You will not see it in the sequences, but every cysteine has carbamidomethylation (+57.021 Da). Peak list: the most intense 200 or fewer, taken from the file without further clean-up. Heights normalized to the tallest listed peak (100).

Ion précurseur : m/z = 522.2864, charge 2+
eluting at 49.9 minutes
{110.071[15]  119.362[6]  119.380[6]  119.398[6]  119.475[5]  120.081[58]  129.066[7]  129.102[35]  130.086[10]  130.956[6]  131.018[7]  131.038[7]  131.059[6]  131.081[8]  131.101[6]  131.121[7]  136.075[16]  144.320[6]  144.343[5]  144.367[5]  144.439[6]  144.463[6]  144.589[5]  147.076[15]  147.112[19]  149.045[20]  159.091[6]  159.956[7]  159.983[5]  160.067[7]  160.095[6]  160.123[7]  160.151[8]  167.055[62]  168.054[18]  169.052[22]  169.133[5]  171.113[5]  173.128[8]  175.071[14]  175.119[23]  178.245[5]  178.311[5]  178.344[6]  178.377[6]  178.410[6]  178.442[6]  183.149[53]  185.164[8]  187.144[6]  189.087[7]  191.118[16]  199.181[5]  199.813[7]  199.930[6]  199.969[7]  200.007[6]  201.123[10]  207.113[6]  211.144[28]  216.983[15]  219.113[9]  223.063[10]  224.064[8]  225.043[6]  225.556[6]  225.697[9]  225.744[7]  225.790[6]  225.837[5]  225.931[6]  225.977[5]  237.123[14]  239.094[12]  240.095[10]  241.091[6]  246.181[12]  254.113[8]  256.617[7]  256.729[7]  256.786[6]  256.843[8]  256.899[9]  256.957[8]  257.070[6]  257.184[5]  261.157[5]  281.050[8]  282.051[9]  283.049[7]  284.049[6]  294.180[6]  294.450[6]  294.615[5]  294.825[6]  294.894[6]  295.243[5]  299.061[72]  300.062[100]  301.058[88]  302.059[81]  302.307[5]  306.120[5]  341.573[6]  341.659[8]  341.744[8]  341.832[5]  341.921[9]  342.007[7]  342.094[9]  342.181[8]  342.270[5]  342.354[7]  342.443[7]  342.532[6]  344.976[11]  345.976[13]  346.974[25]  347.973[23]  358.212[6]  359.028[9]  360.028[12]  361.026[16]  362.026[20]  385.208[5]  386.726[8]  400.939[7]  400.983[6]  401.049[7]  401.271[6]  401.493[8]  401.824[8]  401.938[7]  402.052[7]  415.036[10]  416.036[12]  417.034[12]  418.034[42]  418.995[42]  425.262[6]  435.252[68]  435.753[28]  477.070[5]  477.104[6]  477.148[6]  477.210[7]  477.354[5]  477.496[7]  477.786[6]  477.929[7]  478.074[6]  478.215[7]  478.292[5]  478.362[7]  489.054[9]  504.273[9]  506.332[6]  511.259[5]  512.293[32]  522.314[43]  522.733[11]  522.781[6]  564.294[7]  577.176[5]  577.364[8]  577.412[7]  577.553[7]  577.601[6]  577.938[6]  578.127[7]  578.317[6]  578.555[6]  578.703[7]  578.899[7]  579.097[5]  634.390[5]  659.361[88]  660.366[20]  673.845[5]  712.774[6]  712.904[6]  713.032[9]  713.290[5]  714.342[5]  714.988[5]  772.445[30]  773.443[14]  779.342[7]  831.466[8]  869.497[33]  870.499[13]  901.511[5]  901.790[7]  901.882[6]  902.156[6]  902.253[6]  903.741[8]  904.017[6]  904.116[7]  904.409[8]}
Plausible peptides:
* SSPLFSHLR, near certain
Molecular formula: C47H74N14O13
Error: +2.2 ppm
Share of listed intensity explained: 20%
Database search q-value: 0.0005
Protein match: E3 ubiquitin-protein ligase (A0A0F7SSK6)
Protein positions: 551-559
Organism: Phaffia rhodozyma
Order taken from the database: H7-L8
Assignments:
659.361	y5
435.252	y7++
120.081	Imm-F
869.497	y7
512.293	y4
772.445	y6
435.753	y7++ isotope
175.119	y1
660.366	y5 isotope
147.076	a2
110.071	Imm-H
175.071	b2
773.443	y6 isotope
870.499	y7 isotope
254.113	b3-H2O
386.726	y6++
358.212	PLF internal
425.262	y3
385.208	b4

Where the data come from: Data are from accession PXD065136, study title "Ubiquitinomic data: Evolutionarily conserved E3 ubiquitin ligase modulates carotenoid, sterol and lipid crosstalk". The sample material stems from Phaffia rhodozyma. Recorded for this sample: strain: CBS 6938; material: cells; time: 12 h culture; extract: K-ε-GG ubiquitin remnant peptide enrichment. Enzyme used for proteolysis: trypsin. MS instrument: Q Exactive HF-X | fragmentation: HCD.